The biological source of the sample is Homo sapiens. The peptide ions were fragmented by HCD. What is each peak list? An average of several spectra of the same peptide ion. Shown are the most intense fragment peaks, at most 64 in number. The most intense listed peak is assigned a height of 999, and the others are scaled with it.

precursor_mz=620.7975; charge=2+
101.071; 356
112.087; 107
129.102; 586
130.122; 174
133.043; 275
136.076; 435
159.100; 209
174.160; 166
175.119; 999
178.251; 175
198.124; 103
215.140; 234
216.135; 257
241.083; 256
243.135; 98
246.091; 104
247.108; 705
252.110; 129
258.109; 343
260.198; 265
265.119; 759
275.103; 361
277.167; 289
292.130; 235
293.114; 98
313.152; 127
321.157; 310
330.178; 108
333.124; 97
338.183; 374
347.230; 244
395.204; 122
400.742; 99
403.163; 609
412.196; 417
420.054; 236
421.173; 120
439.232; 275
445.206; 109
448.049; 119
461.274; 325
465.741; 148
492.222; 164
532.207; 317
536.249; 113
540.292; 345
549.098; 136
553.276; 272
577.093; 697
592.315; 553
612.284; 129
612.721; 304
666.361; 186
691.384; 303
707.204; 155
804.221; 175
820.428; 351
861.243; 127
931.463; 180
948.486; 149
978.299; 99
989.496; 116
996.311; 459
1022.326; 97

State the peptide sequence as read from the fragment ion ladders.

From precursor m/z 620.7975 and charge 2+, the neutral mass comes to 1239.580 Da.

Starting from water plus a proton (19.018), the y series reads from the C-terminus:
y2 260.198: +241.180 = a gap, perhaps K + L/I
y3 347.230: +87.032 = S
y4 461.274: +114.044 = N
y5 592.315: +131.041 = M
y6 691.384: +99.069 = V
y7 820.428: +129.044 = E
y8 948.486: +128.058 = Q
Gap between the last y ion and the whole peptide (MH+): 292.10 = a gap, perhaps E + Y

The b ladder begins at 1.007 (a proton) and is read from the N-terminus:
b2 293.114: +292.107 = a gap, perhaps E + Y
b3 421.173: +128.059 = Q

These singly charged ions give only part of the sequence: [292.107 Da]QEVMNS[241.180 Da].

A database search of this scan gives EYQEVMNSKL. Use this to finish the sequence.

292.107 = EY (calculated 292.106)
241.180 = KL (calculated 241.179)
The whole peptide comes to 1239.581 Da, against 1239.580 measured.

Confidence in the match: firm, 99%
Assigned peaks:
| m/z | ion |
|---|---|
| 101.071 | imm. Q |
| 136.076 | imm. Y |
| 260.198 | y2 |
| 265.119 | a2 |
| 275.103 | b2-H2O |
| 293.114 | b2 |
| 330.178 | internal NSK |
| 333.124 | internal MNS |
| 347.230 | y3 |
| 403.163 | b3-H2O |
| 421.173 | b3 |
| 461.274 | y4 |
| 465.741 | y8-H2O++ |
| 532.207 | b4-H2O |
| 592.315 | y5 |
| 612.284 | precursor-NH3++ |
| 691.384 | y6 |
| 820.428 | y7 |
| 931.463 | y8-NH3 |
| 948.486 | y8 |